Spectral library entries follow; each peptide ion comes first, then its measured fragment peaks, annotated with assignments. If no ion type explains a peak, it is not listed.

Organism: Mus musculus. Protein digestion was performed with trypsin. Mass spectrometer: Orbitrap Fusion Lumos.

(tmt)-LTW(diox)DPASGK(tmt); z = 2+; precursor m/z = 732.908
    peak 688.418 I=100 (y5)
    peak 230.169 I=90 (cleaved tag)
    peak 777.396 I=69 (b4)
    peak 315.258 I=22 (a1)
    peak 343.253 I=22 (b1)
    peak 433.296 I=18 (y2)
    peak 520.328 I=14 (y3)
    peak 1122.558 I=12 (y8)
    peak 376.275 I=11 (y1)
    peak 662.371 I=11 (b3)
    peak 1004.487 I=8 (y7-NH3)
    peak 591.367 I=8 (y4)
    peak 444.301 I=8 (b2)
    peak 670.408 I=7 (y5-H2O)
    peak 634.376 I=5 (a3)
    peak 1021.513 I=4 (y7)
    peak 416.306 I=4 (a2)
    peak 1089.540 I=4 (b8)
Assignment confidence: fairly confident